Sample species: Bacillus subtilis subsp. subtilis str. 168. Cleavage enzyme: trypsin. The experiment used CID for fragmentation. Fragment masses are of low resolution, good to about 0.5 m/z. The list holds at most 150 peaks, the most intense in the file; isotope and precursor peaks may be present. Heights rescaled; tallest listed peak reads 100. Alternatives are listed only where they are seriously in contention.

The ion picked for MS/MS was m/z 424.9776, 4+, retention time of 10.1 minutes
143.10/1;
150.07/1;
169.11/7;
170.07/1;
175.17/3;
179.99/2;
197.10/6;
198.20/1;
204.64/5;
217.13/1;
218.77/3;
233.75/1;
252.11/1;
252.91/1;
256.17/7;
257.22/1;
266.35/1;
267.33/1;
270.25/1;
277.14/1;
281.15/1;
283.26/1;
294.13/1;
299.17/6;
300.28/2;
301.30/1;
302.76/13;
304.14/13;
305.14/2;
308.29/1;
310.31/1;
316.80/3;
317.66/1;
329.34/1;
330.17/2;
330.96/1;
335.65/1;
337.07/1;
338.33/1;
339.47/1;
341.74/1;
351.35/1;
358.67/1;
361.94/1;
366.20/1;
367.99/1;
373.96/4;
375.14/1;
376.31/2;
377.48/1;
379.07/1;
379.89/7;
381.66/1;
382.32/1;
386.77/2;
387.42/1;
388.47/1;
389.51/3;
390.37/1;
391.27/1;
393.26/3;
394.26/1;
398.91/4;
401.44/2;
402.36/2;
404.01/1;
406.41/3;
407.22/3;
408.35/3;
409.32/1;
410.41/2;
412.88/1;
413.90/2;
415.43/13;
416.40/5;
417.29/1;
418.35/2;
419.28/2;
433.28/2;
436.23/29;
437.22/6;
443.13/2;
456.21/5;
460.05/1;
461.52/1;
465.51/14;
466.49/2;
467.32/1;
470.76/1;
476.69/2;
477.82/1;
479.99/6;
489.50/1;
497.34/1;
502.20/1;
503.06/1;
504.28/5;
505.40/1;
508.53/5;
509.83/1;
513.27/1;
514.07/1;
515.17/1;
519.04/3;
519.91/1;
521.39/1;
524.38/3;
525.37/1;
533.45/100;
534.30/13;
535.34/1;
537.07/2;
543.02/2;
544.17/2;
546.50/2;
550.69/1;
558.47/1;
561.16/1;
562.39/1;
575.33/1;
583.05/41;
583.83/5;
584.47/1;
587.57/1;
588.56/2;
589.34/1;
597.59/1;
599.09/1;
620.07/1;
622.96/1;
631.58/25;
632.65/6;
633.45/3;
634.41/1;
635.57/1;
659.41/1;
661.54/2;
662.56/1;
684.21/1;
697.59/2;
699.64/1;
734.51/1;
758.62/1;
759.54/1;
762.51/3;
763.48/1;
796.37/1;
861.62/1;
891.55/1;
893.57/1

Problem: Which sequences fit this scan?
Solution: AARHPVLRYEAEER
Confidence in the match: 99%
Alternative assignments: -

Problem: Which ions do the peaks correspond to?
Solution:
  175.17 y1
  218.77 b4^2
  299.17 b3
  304.14 y2
  316.80 b6^2
  415.43 y10-H2O^3
  433.28 y3
  436.23 b4
  437.22 b4 13C
  465.51 b12^3
  504.28 y4
  505.40 y4 13C
  583.05 y9^2
  631.58 y10^2

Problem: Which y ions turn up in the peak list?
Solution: y1, y2, y3, y4, y9 and y10.

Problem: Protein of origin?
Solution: Probable glycine dehydrogenase (decarboxylating) subunit 2 (gcvPB, P54377), residues 475 to 488.